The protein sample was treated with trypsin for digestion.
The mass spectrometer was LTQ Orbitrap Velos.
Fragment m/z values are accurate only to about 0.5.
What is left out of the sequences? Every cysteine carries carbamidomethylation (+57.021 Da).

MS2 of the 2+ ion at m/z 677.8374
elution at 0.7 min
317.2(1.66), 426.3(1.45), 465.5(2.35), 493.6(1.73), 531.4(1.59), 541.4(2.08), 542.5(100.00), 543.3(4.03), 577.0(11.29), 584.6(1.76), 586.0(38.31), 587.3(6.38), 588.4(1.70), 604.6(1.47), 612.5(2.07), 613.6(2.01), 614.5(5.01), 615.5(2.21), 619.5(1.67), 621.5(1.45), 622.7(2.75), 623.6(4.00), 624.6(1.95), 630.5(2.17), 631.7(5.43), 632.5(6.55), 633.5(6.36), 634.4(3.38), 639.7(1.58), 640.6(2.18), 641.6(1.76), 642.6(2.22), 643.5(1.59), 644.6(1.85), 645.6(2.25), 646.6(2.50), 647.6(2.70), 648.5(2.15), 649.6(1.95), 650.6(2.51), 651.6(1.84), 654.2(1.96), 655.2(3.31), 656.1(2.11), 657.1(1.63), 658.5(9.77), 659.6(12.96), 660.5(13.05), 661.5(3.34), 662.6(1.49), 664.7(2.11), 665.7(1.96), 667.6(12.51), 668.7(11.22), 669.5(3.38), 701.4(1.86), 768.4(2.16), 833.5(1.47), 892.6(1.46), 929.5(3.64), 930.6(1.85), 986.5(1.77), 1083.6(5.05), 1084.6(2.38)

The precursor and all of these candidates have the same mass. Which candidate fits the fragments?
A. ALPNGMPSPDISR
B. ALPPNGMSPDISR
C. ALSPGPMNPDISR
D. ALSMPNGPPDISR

Candidate C: ALSPGPMNPDISR. Ion matches (b and y): 5 for A, 5 for B, 13 for C and 7 for D.

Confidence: firm
Fragment annotation:
- 587.3: y5
- 929.5: y8
- 465.5: y8++
- 1083.6: y10
- 542.5: y10++
- 586.0: y11++
- 642.6: y12++
- 768.4: b8
- 577.0: y11-H2O++
- 588.4: y5 isotope
- 930.6: y8 isotope
- 1084.6: y10 isotope